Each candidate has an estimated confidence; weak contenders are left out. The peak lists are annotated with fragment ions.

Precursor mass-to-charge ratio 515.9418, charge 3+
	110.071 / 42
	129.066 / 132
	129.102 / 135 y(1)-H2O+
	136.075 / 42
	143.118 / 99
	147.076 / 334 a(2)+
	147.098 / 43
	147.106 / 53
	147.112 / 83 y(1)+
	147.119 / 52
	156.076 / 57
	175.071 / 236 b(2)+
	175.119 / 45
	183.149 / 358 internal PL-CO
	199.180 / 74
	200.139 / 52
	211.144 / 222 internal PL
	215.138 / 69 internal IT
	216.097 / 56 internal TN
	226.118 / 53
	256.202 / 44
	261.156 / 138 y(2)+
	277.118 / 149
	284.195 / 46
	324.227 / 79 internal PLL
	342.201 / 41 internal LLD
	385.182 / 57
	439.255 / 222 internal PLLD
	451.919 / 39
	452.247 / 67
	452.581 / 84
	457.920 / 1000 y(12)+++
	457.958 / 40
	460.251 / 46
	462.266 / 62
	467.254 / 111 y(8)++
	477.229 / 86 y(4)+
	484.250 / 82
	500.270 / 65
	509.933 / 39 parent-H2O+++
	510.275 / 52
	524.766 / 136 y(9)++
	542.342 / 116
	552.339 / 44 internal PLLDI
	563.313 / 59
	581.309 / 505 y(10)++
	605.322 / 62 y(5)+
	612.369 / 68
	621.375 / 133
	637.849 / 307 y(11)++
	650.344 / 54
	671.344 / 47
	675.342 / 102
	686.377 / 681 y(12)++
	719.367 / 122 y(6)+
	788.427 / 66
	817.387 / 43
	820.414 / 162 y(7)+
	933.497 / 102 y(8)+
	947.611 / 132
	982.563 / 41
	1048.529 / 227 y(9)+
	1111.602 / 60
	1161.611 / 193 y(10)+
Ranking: {"SSPLLDITNKSENK": "secure, 99%"}
PTMs: none
Chemical formula: C65H112N18O25
Calculated mass: 1544.8046 Da
Error: -0.7 ppm
Backbone bonds with an ion: 11 of 13
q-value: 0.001
Taxon: Saccharomyces cerevisiae
Neutral mass: 1544.804 Da
Order not fixed by the main ion series: S11-E12

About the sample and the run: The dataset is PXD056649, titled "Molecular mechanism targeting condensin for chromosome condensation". Sample origin: Saccharomyces cerevisiae. Crosslinking mass spectrometry of recombinant budding yeast proteins to map how the shugoshin Sgo1 binds the condensin subunit Ycg1. Full-length Sgo1 with the condensin holo-complex, and an Sgo1 fragment (350-590) with a Ycg1-Brn1 subcomplex, were crosslinked with BS3 or EDC and the crosslinked bands were digested and analysed. The sample: material: recombinant Sgo1 (350-590) with Ycg1 (6-932, delta 499-555)-Brn1 (384-529); treatment: BS3 crosslinking; extract: gel band, trypsin digest. Proteins were proteolysed with trypsin. Acquisition instrument: Orbitrap Fusion Lumos.